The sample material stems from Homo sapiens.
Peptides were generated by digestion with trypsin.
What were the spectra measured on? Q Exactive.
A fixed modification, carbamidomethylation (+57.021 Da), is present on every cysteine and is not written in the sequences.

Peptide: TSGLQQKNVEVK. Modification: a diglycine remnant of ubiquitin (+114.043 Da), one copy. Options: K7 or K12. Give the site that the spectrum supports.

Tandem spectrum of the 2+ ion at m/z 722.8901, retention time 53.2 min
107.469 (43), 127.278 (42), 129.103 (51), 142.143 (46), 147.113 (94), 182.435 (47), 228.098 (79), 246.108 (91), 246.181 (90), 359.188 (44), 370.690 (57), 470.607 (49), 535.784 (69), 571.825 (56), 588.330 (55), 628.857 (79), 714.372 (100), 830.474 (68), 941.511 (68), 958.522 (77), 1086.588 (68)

y1 at 147.113, y2 at 246.181 and b9(2+) at 535.784 will fit K7 but will not fit K12. The modified residue is K7: TSGLQQK(+114.04)NVEVK.

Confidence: 99%
What each peak is:
714.372 precursor-NH3(2+)
147.113 y1
246.108 b3
246.181 y2
628.857 y10(2+)
228.098 b3-H2O
958.522 y7
535.784 b9(2+)
830.474 y6
1086.588 y8
941.511 y7-NH3
588.330 y5
129.103 y1-H2O
359.188 b4